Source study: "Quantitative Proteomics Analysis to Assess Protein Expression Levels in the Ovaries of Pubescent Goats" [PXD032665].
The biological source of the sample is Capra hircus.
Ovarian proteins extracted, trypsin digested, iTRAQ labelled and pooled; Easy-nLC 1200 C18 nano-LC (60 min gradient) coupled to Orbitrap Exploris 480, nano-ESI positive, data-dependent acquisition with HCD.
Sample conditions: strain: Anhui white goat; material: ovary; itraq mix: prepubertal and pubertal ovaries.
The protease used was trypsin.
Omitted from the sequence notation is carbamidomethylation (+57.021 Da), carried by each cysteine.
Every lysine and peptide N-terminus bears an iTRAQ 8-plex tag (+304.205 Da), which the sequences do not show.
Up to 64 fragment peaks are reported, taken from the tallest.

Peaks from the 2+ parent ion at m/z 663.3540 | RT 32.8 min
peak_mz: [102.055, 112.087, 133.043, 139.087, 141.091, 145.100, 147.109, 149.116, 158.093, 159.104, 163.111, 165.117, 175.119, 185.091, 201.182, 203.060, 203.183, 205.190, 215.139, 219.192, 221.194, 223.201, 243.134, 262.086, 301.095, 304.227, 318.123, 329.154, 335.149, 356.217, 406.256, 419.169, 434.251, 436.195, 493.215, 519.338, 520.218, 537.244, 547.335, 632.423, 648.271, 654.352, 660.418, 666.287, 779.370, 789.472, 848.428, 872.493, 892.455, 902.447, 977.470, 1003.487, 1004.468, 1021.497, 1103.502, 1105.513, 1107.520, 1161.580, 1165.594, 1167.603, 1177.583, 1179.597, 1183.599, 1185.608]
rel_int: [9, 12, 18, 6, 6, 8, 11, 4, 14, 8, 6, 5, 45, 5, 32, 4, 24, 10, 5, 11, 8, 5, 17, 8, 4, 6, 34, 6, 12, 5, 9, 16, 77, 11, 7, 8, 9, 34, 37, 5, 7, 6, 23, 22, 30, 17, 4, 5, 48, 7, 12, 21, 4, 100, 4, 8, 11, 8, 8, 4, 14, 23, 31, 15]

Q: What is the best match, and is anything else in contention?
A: ELLETTCR
Est. probability: 0.99

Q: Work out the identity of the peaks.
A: immonium E (102.06) | immonium R-NH3 (112.09) | immonium C(cam) (133.04) | y1-NH3 (158.09) | y1 (175.12) | internal LE-CO (215.14) | internal LE (243.13) | internal TC (262.09) | y2-NH3 (318.12) | y2 (335.15) | internal LLE (356.22) | a1 (406.26) | y3-NH3 (419.17) | b1 (434.25) | y3 (436.20) | a2 (519.34) | y4-NH3 (520.22) | y4 (537.24) | b2 (547.34) | a3 (632.42) | y5-H2O (648.27) | prec-H2O 2+ (654.35) | b3 (660.42) | y5 (666.29) | y6 (779.37) | b4 (789.47) | b5-H2O (872.49) | y7 (892.46)

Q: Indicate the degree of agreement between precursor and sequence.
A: The theoretical m/z is 663.3555, which gives an error of -2.2 ppm.